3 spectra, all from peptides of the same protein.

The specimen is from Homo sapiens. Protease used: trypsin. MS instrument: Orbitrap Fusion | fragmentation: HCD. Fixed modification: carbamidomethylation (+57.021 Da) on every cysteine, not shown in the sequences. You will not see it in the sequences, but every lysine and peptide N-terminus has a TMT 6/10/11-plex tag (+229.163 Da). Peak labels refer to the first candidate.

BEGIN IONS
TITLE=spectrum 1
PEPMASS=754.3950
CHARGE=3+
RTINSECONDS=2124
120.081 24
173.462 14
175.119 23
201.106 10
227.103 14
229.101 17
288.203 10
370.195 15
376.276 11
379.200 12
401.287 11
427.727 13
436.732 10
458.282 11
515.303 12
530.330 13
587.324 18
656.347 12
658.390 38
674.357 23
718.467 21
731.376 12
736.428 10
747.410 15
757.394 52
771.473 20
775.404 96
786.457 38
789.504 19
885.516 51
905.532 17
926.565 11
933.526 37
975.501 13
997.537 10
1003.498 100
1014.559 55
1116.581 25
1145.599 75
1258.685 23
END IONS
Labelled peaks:
175.119,y1 +R
288.203,y2 +I
401.287,y3 +L
530.330,y4 +E
658.390,y5 +Q
771.473,y6 +I
885.516,y7 +N
1014.559,y8 +E
1145.599,y9 +M
1258.685,y10 +I
458.282,b2 +EV
587.324,b3 +E
674.357,b4 +S
775.404,b5 +T
1003.498,b7 +PM
1116.581,b8 +I
997.537,y8-NH3
656.347,b4-H2O
757.394,b5-H2O
747.410,a5
975.501,a7
201.106,internal-PM-CO
229.101,internal-PM
Interpretation: EVESTPMIMENIQELIR 99%
Likely co-fragmented peptide: GVEITGFPEAQALGLEVFHAGTALK (4+, m/z 754.17): y1 376.276, b3 515.303, y5 718.467, b6 786.457, y6 789.504, y7 926.565, b7 933.526

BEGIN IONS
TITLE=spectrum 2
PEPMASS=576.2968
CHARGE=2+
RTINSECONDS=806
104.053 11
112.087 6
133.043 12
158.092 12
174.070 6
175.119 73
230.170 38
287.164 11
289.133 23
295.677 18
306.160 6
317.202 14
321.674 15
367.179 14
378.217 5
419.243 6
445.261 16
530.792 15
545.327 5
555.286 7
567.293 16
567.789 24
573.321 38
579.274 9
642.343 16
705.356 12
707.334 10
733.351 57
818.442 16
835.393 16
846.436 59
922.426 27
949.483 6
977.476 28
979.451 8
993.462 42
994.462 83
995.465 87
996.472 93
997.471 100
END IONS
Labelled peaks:
175.119,y1 +R
306.160,y2 +M
419.243,y3 +L
579.274,y4 +C
707.334,y5 +Q
835.393,y6 +Q
317.202,b1 +S
445.261,b2 +Q
573.321,b3 +Q
733.351,b4 +C
846.436,b5 +L
977.476,b6 +M
158.092,y1-NH3
289.133,y2-NH3
545.327,a3
705.356,a4
818.442,a5
949.483,a6
567.293,p-H2O²⁺
567.789,p-NH3²⁺
104.053,immonium M
112.087,immonium R-NH3
133.043,immonium C(cam)
230.170,tag ion
Interpretation: SQQCLMR 99%

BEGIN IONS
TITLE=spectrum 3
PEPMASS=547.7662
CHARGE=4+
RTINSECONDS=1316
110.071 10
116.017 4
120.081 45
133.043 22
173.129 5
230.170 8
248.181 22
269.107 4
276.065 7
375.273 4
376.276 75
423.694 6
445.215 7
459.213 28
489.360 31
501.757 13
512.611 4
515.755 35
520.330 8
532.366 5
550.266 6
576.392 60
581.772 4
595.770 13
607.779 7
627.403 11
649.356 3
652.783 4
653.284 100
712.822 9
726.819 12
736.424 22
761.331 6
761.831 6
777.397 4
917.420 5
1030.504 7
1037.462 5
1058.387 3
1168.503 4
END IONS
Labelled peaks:
376.276,y1 +K
489.360,y2 +L
576.392,y3 +S
736.424,y4 +C
423.694,b5²⁺
917.420,b6 +A
459.213,b6²⁺
1030.504,b7 +L
515.755,b7²⁺
595.770,b8²⁺ +C
653.284,b9²⁺ +D
726.819,b10²⁺ +F
276.065,internal-CD
110.071,immonium H
120.081,immonium F
133.043,immonium C(cam)
230.170,tag ion
Interpretation: HMSTCALCDFCSLK 99%

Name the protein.
Acrosin-binding protein (ACRBP, Q8NEB7).

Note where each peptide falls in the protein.
EVESTPMIMENIQELIR (274-290), HMSTCALCDFCSLK (368-381), SQQCLMR (492-498).

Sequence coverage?
The sequence coverage is 38 of 543 residues, equal to 7%.